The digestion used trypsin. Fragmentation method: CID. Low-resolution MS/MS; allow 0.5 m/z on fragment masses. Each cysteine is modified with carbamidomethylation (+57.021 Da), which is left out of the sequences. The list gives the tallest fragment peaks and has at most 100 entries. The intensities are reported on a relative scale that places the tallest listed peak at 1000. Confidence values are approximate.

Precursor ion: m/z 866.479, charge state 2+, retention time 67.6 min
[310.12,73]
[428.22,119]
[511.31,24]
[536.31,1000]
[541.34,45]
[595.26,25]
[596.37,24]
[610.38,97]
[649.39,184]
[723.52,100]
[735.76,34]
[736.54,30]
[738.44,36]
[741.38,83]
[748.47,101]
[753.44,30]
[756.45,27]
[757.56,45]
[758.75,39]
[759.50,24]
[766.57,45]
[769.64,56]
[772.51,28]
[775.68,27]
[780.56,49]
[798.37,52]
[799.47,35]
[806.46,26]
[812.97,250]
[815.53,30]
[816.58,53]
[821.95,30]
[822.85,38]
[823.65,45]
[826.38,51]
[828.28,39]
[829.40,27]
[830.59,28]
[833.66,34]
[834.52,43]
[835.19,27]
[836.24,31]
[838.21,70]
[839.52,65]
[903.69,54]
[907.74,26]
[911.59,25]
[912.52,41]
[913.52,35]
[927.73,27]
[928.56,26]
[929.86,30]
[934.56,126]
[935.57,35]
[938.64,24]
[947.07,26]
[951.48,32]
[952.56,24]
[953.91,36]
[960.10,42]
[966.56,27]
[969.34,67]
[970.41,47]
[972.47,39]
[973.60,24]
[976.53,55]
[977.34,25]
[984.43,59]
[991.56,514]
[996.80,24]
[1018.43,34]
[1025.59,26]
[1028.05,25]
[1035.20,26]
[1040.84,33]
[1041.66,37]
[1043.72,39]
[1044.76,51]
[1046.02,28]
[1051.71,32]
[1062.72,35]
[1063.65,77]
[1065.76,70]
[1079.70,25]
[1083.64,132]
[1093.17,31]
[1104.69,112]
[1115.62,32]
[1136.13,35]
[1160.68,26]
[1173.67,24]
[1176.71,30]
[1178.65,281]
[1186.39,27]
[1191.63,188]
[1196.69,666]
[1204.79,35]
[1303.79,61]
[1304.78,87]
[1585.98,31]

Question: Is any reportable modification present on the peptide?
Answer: No, none.

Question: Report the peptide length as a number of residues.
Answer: Residues: 16.

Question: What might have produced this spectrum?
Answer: {"VTQVLSLGADVLPEYK": "99%"}

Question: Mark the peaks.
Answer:
y2	310.12
y4	536.31
y5	649.39
y6	748.47
y8	934.56
y9	991.56
y10	1104.69
y11	1191.63
y12	1304.78
b4	428.22
b5	541.34
b7	741.38
b11	1083.64
b12	1196.69
b15	1585.98
y11-H2O	1173.67
b6-H2O	610.38
b7-H2O	723.52
b8-H2O	780.56
b10-H2O	966.56
b12-H2O	1178.65
y8 iso1	935.57

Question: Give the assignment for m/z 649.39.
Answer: m/z 649.39 represents y5, namely the last 5 residues (LPEYK), charge 1+.

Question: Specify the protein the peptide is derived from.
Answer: Voltage-gated inwardly rectifying potassium channel KCNH2 (Kcnh2, O35219, Mus musculus), residues 376 to 391; it is shared, with other genes numbering 5.

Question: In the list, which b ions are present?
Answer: b4, b5, b7, b11, b12 and b15.

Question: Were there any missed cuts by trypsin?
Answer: Count: 0.